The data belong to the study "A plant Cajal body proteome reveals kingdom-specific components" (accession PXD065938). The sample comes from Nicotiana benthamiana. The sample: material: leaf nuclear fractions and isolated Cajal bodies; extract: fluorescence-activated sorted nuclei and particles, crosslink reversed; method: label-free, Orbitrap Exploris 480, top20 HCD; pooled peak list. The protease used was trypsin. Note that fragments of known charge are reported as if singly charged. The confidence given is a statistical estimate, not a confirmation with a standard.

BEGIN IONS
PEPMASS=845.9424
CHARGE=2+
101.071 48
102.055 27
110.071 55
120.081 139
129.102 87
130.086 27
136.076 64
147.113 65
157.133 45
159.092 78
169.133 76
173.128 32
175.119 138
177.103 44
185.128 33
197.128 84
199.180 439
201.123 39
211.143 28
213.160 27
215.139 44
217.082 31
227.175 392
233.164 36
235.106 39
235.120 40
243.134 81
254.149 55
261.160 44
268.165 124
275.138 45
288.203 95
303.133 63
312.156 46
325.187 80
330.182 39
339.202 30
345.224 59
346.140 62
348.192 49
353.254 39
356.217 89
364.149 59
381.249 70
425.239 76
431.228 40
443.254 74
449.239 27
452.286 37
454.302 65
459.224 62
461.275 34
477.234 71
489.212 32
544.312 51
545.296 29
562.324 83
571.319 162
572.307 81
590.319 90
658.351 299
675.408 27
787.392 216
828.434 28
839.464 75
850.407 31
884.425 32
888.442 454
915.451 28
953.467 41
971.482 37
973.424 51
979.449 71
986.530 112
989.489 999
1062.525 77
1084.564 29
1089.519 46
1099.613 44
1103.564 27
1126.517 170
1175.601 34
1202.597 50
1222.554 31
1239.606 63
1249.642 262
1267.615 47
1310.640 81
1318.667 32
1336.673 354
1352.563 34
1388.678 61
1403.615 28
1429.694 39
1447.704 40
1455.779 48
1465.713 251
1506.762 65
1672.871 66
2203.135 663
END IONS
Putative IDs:
1. AIPVAIFETNAEIM[Oxidation]R | fairly high, 90%
Precursor error: -3.4 ppm
Bond coverage: 7 of 14
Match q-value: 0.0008
Neutral mass: 1689.870 Da
Peaks accounted for:
102.055 → imm(E)
120.081 → imm(F)
157.133 → a2
175.119 → y1
185.128 → b2
353.254 → a4
381.249 → b4
452.286 → b5
571.319 → y5-CH4SO
850.407 → y7
915.451 → y8-CH4SO
979.449 → y8
1062.525 → y9-CH4SO
1126.517 → y9
1175.601 → y10-CH4SO
1239.606 → y10
1310.640 → y11
1506.762 → y13